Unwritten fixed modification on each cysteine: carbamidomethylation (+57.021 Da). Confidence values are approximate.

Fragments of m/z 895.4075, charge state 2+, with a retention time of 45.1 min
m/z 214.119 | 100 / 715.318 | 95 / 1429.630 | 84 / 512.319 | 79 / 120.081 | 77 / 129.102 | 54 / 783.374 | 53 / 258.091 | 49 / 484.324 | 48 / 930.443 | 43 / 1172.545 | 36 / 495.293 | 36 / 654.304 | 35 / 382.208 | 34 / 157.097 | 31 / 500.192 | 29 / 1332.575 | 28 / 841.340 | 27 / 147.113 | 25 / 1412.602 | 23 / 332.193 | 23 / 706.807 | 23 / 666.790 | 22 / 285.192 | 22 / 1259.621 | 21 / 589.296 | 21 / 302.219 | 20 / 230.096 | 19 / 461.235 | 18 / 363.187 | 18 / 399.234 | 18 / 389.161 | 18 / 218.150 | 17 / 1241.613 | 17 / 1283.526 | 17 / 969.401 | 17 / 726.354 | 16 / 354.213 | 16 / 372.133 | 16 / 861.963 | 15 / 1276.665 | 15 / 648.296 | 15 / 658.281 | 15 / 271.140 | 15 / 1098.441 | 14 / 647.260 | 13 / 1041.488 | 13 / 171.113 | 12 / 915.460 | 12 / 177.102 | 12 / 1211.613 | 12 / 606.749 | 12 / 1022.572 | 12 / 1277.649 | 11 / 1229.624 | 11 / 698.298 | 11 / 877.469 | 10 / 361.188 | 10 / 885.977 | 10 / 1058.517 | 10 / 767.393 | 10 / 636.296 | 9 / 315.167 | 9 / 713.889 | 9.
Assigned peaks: 147.113: y1 | 218.150: y2 | 332.193: y3 | 461.235: y4 | 589.296: y5 | 726.354: y6 | 783.374: y7 | 930.443: y8 | 1172.545: y10 | 1332.575: y11 | 666.790: y11++ | 1429.630: y12 | 715.318: y12++ | 157.097: b1 | 214.119: b2 | 361.188: b3 | 315.167: y3-NH3 | 658.281: y11-NH3++ | 1412.602: y12-NH3 | 706.807: y12-NH3++ | 129.102: a1 | 230.096: PC-CO internal | 258.091: PC internal | 372.133: PCN internal | 500.192: PCNQ internal | 647.260: PCNQF internal | 120.081: imm F
Sequence: [Carbamyl]-LGFPCNQFGHQENAK
Posterior probability: 99%
Modifications: carbamylation on the N-terminus
Elemental formula: C77H112N24O24S
Monoisotopic mass: 1788.8002 Da
Precursor error: +0.1 ppm
Intensity explained: 58%
Taxon: Homo sapiens
Measured neutral mass: 1788.800 Da

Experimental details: The sample is from Homo sapiens. Sample details: clinical group: histologically normal; time: adult; material: monocytes; extract: basic reversed-phase peptide fractionation; method: basic reversed-phase fractionation, LTQ Orbitrap Elite; fraction: 14. Spectra were acquired by HCD fragmentation.